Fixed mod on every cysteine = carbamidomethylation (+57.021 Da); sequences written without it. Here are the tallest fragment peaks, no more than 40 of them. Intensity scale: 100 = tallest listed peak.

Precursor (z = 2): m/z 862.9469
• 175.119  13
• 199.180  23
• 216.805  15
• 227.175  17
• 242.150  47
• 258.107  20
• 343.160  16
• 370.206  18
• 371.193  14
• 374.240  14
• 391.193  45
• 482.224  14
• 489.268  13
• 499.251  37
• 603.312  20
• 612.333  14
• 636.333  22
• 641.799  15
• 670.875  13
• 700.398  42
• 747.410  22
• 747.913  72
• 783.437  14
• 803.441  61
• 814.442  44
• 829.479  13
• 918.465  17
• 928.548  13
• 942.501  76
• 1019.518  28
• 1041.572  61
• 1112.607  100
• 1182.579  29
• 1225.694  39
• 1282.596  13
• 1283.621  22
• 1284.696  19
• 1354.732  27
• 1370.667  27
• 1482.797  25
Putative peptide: ILQSTYTDPNNLAFK (0.99)
Mods: none
Formula: C78H121N19O25
Calculated monoisotopic mass: 1723.8781 Da
Precursor error: +0.7 ppm
Cleavages seen: 7 of 14
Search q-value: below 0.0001
Order taken from the database: Y6-T7, N10-K15
Annotated peaks:
803.441: y7
918.465: y8
1182.579: y10
1283.621: y11
1370.667: y12
227.175: b2
1019.518: b9
199.180: a2

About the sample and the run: The sample analysed here came from Bos taurus. Experimental condition: material: testes parenchyma. The proteins had been digested by trypsin. Precursors were fragmented using HCD; instrument: Q Exactive.